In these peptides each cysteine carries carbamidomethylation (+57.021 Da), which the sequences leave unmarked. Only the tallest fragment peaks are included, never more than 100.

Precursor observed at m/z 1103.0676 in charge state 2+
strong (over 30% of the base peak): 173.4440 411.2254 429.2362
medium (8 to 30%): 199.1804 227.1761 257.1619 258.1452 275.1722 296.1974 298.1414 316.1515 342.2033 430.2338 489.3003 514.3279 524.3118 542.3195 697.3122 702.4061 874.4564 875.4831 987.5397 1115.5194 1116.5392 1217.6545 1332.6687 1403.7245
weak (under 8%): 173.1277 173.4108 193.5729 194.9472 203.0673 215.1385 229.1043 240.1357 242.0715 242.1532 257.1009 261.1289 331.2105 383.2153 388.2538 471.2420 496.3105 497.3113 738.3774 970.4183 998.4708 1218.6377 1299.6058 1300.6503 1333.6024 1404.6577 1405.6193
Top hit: IIDSIIM(ox)ADTEIGDNVTIQK [firm]
Mods: oxidation on M7
Explained intensity: 52%
Bond coverage: 13 of 19
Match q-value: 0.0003
Protein: Glucose-1-phosphate adenylyltransferase (glgC, Q8RF63)
Species: Fusobacterium nucleatum
Neutral mass: 2204.121 Da
Stretches of unproven order: I6-M7, T10-E11, G13-D14, N15-V16, Q19-K20
What each peak is:
y2+: 275.1722
y3+: 388.2538
y4+: 489.3003
y6+: 702.4061
y8+: 874.4564
y9+: 987.5397
y11+: 1217.6545
y12+: 1332.6687
y13+: 1403.7245
b2+: 227.1761
b3+: 342.2033
b4+: 429.2362
b5+: 542.3195
y2-H2O+: 257.1619
y2-NH3+: 258.1452
b4-H2O+: 411.2254
b5-H2O+: 524.3118
a2+: 199.1804
a5+: 514.3279
internal-DS: 203.0673
internal-TI: 215.1385
internal-IM(ox): 261.1289
internal-IDS-H2O: 298.1414
internal-IDS: 316.1515

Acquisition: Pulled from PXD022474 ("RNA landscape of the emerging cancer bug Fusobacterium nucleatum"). Sample origin: Fusobacterium nucleatum subsp. nucleatum ATCC 23726. Recorded for this sample: strain: ATCC 23726. The proteins underwent trypsin digestion. The instrument in this experiment was Orbitrap Fusion; ions were fragmented by HCD.